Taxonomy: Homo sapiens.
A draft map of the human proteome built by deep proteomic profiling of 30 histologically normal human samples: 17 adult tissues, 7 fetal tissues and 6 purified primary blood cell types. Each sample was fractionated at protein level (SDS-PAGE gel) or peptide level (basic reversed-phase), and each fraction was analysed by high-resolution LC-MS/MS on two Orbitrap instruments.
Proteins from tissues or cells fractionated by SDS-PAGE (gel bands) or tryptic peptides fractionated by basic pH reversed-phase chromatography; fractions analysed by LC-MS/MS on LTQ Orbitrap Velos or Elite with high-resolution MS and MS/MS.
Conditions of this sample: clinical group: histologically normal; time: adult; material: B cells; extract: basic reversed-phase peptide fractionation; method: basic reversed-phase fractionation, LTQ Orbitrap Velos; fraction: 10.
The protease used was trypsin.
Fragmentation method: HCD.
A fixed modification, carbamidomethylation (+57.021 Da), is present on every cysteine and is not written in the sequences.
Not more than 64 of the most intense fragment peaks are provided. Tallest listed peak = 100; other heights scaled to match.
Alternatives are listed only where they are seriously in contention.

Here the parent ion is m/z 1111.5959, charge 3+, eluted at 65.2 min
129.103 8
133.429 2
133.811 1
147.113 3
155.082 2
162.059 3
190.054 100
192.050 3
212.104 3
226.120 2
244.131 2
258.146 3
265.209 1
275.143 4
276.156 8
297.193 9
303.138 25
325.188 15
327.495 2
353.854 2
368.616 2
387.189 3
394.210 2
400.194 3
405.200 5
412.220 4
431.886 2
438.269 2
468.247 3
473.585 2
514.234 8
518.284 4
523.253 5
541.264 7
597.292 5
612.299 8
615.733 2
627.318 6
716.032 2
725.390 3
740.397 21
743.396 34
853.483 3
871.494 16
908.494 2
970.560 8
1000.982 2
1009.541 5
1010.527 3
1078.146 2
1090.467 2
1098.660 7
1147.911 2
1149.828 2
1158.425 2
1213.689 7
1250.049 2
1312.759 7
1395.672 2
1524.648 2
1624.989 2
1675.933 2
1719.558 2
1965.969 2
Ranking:
* [+42.0106]-M[+15.9949]IPGGLSEAKPATPEIQEIVDKVKPQLEEK (near certain, 99%)
PTMs: acetylation on the N-terminus and oxidation on M1
Chemical formula: C147H246N36O49S
Monoisotopic mass: 3331.7585 Da
Precursor error: +2.2 ppm
Bond coverage: 15 of 29
Taxon: Homo sapiens
Order taken from the database: S7-I19, P25-Q26
Matched peaks: 147.11 is y1 | 276.16 is y2 | 405.20 is y3 | 518.28 is y4 | 743.40 is y6 | 871.49 is y7 | 970.56 is y8 | 1098.66 is y9 | 1213.69 is y10 | 1312.76 is y11 | 190.05 is b1 | 303.14 is b2 | 400.19 is b3 | 514.23 is b5 | 627.32 is b6 | 129.10 is y1-H2O | 258.15 is y2-H2O | 387.19 is y3-H2O | 725.39 is y6-H2O | 853.48 is y7-H2O | 162.06 is a1 | 275.14 is a2 | 155.08 is internal PG | 212.10 is internal PGG | 226.12 is internal PQ | 244.13 is internal DK | 297.19 is internal AKP | 325.19 is internal IPGG | 412.22 is internal PGGLS | 468.25 is internal PEIQ | 541.26 is internal PGGLSE | 597.29 is internal PEIQE